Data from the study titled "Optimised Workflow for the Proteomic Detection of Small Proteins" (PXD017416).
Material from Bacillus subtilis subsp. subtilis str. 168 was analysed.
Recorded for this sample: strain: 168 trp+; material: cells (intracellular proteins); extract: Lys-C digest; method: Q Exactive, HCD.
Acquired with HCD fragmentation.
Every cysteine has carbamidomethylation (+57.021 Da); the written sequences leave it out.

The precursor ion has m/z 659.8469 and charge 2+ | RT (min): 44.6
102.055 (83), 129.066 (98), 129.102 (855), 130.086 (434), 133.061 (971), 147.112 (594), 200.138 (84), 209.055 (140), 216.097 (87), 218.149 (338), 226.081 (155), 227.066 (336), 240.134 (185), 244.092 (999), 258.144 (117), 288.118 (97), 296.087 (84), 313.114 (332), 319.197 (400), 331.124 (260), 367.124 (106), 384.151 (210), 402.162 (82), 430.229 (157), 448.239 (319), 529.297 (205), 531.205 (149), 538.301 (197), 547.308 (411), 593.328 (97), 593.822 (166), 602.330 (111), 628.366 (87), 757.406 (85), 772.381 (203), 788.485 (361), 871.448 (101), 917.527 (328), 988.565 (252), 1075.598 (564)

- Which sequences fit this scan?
  DQSAEKIVETAK, 99%

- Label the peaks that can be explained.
  147.112 -> y1; 218.149 -> y2; 319.197 -> y3; 448.239 -> y4; 547.308 -> y5; 788.485 -> y7; 917.527 -> y8; 988.565 -> y9; 1075.598 -> y10; 538.301 -> y10 2+; 602.330 -> y11 2+; 244.092 -> b2; 331.124 -> b3; 402.162 -> b4; 531.205 -> b5; 772.381 -> b7; 871.448 -> b8; 129.102 -> y1-H2O; 130.086 -> y1-NH3; 200.138 -> y2-H2O; 430.229 -> y4-H2O; 529.297 -> y5-H2O; 593.328 -> y11-H2O 2+; 593.822 -> y11-NH3 2+; 226.081 -> b2-H2O; 227.066 -> b2-NH3; 313.114 -> b3-H2O; 384.151 -> b4-H2O; 216.097 -> a2; 240.134 -> int(EK-H2O); 258.144 -> int(EK); 288.118 -> int(SAE); 102.055 -> imm E

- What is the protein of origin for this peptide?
  Small ribosomal subunit protein uS10 (rpsJ, P21471), residues 19 to 30.

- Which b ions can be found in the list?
  b2, b3, b4, b5, b7 and b8.

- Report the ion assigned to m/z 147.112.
  The identity of the m/z 147.112 peak is y1: the last residue (K), charge 1+.

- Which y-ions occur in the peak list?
  y1, y2, y3, y4, y5, y7, y8, y9, y10 and y11.